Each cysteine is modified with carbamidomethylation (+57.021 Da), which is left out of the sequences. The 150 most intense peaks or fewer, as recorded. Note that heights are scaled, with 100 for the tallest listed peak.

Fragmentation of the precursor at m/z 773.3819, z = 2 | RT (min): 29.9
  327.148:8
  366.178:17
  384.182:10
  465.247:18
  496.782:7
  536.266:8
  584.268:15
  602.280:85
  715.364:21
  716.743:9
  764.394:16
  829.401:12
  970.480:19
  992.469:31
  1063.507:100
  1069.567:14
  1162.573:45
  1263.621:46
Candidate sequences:
1) GPQTVAYNLPNDEK (prob. 0.99)
Error: +1.4 ppm
Share of listed intensity explained: 81%
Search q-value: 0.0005
Order not fixed by the main ion series: G1-Q3, P10-K14
Assignments: 366.178 -> b4-H2O+, 465.247 -> b5-H2O+, 584.268 -> y5-H2O+, 602.280 -> y5+, 715.364 -> y6+, 829.401 -> y7+, 992.469 -> y8+, 1063.507 -> y9+, 1162.573 -> y10+, 1263.621 -> y11+

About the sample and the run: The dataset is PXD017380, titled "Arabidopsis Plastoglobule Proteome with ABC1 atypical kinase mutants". This one is from Arabidopsis thaliana. Sample details: strain: Col-0; time: 2.5 weeks growth; medium: soil, 16 hour photoperiod. Peptides were generated by digestion with trypsin. The instrument in this experiment was Q Exactive.